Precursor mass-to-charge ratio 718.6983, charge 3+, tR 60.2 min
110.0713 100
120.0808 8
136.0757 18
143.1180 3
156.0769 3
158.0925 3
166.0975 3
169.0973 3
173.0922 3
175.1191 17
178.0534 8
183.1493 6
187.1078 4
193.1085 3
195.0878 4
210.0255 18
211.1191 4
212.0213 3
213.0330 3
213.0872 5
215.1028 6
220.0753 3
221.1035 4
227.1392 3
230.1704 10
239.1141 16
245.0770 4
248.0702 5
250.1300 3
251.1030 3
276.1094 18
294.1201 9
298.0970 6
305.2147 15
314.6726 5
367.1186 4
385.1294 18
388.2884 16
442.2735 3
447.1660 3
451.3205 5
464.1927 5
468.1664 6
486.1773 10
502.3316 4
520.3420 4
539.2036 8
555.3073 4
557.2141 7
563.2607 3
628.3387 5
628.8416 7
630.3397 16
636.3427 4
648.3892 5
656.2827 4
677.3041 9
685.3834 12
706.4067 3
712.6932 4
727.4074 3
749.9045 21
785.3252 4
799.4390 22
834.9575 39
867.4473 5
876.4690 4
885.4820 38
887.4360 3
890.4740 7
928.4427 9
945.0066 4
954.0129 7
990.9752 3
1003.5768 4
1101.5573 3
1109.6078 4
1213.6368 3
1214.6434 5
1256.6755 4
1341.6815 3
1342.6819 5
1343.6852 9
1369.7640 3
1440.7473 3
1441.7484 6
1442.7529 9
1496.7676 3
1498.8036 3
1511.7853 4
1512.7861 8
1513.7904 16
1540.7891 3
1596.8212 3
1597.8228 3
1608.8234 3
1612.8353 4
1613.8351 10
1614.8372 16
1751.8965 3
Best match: SC[Carbamidomethyl]HTAVELFK[TMTpro]NVC[Carbamidomethyl]ER, 0.99
Monoisotopic mass: 2153.0682 Da
Error: +2.2 ppm
Share of listed intensity explained: 56%
Bonds covered: 12 of 14
Protein match: Protein sel-1 homolog 1 (Sel1l, Q9Z2G6)
Order not fixed by the main ion series: S1-C2, C13-E14
Fragment annotation: Imm-H at 110.0713, y11++ at 834.9575, y12++ at 885.4820, y10++ at 799.4390, y9++ at 749.9045, b3 at 385.1294, y1 at 175.1191, int(HT) at 239.1141, whole tag at 305.2147, y8++ at 685.3834, b4 at 486.1773, y5 at 677.3041, b5-H2O at 539.2036, Imm-F at 120.0808, y7++ at 628.8416, y13++ at 954.0129, b5 at 557.2141, int(C[Carbamidomethyl]H) at 298.0970, b4-H2O at 468.1664, y3 at 464.1927, b2 at 248.0702, b6 at 656.2827, y7 at 1256.6755, b3-H2O at 367.1186, prec-H2O+++ at 712.6932, y13+++ at 636.3427, b7 at 785.3252, y13-H2O++ at 945.0066, int(HT-H2O) at 221.1035, y12-H2O++ at 876.4690, y6 at 1109.6078, y6++ at 555.3073, int(HT-CO) at 211.1191, int(TA) at 173.0922, y4 at 563.2607, y3-NH3 at 447.1660, y8 at 1369.7640, y9 at 1498.8036, y1-NH3 at 158.0925, a2 at 220.0753

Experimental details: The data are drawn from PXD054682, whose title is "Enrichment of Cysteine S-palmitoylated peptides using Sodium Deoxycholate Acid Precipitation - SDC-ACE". The study covers Acyrthosiphon pisum and Mus musculus. Digestion: trypsin. Fragmentation technique: HCD.